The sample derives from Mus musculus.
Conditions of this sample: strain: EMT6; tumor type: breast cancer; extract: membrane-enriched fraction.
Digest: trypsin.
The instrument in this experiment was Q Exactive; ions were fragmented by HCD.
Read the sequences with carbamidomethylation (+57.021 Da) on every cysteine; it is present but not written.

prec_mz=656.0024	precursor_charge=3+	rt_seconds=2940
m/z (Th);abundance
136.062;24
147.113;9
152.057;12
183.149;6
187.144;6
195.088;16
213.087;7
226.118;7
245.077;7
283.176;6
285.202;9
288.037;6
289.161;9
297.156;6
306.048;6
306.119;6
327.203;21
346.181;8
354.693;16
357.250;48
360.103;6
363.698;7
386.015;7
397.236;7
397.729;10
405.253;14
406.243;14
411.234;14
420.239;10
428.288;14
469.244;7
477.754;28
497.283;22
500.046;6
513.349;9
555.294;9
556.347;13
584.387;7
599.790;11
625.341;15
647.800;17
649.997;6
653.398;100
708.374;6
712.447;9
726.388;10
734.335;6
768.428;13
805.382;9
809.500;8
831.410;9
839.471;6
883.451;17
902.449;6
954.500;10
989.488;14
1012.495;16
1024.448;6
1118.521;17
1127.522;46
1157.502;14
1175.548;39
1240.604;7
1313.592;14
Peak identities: 147.11: y(1), 213.09: PD internal, 226.12: PGA internal, 245.08: DE internal, 285.20: b(2), 297.16: PGAA internal, 327.20: y(7) 2+, 354.69: b(6)-H2O 2+, 357.25: y(3), 360.10: DED internal, 363.70: b(6) 2+, 411.23: b(7)-H2O 2+, 420.24: b(7) 2+, 428.29: y(4), 469.24: b(8)-NH3 2+, 477.75: b(8) 2+, 497.28: b(4), 556.35: y(6), 599.79: b(10) 2+, 625.34: b(5), 650.00: p-H2O 3+, 653.40: y(7), 708.37: b(6)-H2O, 726.39: b(6), 734.34: b(13) 2+, 768.43: y(8), 805.38: b(15) 2+, 839.47: b(7), 883.45: y(9), 954.50: b(8), 1012.50: y(10), 1127.52: y(11), 1240.60: y(12), 1313.59: b(11)
Possible peptides: {"RKPDQTLDEDDPGAAPLK": "99%"}
Mods: none | Calculated mass: 1964.9803 Da | Precursor error: +2.6 ppm | Backbone bonds with an ion: 14 of 17 | Protein match: Basigin (Bsg, P18572) | Residues the ladder does not order: R1-K2, P3-D4, P16-L17
Apparently also in the isolation window: HGESAWNLENR [z=2] - 195.09: b(2), 289.16: y(2), 831.41: y(6), 902.45: y(7), 1024.45: b(9), 1118.52: y(9), 1175.55: y(10)